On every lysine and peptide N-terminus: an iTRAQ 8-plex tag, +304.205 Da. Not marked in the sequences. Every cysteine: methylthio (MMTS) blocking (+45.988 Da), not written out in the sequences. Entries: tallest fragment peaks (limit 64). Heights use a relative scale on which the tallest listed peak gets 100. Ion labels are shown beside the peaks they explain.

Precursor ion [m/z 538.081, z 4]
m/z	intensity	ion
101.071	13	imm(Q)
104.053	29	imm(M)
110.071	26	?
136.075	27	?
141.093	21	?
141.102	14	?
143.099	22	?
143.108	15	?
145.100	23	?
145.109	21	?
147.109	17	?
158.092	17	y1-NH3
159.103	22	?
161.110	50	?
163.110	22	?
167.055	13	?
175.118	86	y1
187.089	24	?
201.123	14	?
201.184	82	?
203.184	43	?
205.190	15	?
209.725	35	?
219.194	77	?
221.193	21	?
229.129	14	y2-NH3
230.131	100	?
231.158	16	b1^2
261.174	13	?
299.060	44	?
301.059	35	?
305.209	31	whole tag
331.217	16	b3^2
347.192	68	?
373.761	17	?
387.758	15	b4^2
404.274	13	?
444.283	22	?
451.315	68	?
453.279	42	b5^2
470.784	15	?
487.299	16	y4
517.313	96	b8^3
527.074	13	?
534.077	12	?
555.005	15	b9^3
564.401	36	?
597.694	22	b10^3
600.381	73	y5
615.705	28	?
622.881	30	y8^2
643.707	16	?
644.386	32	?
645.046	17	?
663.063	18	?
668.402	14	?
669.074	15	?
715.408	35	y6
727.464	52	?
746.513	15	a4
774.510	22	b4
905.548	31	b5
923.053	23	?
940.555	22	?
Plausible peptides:
1. RVTIMPKDIQLAR (prob. 0.99)
Mods: only the fixed ones
Elemental formula: C81[13C]14H169N27[15N]2O24S
Share of listed intensity explained: 33%
Bonds covered: 9 of 12
Precursor neutral mass: 2148.295 Da
Residues the ladder does not order: V2-T3, P6-K7, L11-A12

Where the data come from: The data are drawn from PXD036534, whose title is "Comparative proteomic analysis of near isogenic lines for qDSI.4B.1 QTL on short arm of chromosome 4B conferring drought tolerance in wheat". The sample was sourced from Triticum aestivum. Recorded for this sample: strain: near-isogenic line pair qDSI.4B.1-8; material: flag leaf; time: 7 days after anthesis; fraction: 8. The enzyme used for digestion was trypsin. For these measurements the instrument was Q Exactive HF.